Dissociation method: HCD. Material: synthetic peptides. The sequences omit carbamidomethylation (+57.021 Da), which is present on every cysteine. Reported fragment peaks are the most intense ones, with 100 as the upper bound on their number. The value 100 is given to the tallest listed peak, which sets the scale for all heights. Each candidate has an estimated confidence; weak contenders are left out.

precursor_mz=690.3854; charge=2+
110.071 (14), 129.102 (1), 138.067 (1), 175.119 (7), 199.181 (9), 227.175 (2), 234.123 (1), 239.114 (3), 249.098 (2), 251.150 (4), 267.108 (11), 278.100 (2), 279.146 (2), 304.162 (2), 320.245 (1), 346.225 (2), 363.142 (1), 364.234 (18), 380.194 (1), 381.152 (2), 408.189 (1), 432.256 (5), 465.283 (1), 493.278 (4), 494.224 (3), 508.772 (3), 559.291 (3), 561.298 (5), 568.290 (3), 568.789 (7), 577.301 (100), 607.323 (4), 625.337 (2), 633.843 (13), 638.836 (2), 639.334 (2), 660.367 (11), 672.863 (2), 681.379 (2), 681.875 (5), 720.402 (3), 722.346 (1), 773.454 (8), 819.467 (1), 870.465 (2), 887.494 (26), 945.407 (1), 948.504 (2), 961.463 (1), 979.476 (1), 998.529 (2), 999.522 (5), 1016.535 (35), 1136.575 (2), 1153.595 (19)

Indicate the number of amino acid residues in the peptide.
It contains 11 residues.

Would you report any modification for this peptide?
No, none to report.

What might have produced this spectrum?
IIHENIVEKER, 0.99

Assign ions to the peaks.
110.071: imm(H)
175.119: y1+
199.181: a2+
227.175: b2+
239.114: internal-HE-CO
249.098: internal-HE-H2O
251.150: internal-IH
267.108: internal-HE
304.162: y2+
346.225: b3-H2O+
363.142: internal-HEN-H2O
364.234: b3+
380.194: internal-IHE
381.152: internal-HEN
432.256: y3+
465.283: a4+
493.278: b4+
508.772: y8++
561.298: y4+
568.290: y9-H2O++
568.789: y9-NH3++
577.301: y9++
607.323: b5+
633.843: y10++
660.367: y5+
681.379: prec-H2O++
681.875: prec-NH3++
720.402: b6+
773.454: y6+
819.467: b7+
870.465: y7-NH3+
887.494: y7+
948.504: b8+
998.529: y8-H2O+
1016.535: y8+
1136.575: y9-NH3+
1153.595: y9+

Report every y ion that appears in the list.
y1, y2, y3, y4, y5, y6, y7, y8, y9 and y10.

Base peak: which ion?
m/z 577.301 is identified as y9++, representing the last 9 residues (HENIVEKER), charge 2+.

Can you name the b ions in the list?
b2, b3, b4, b5, b6, b7 and b8.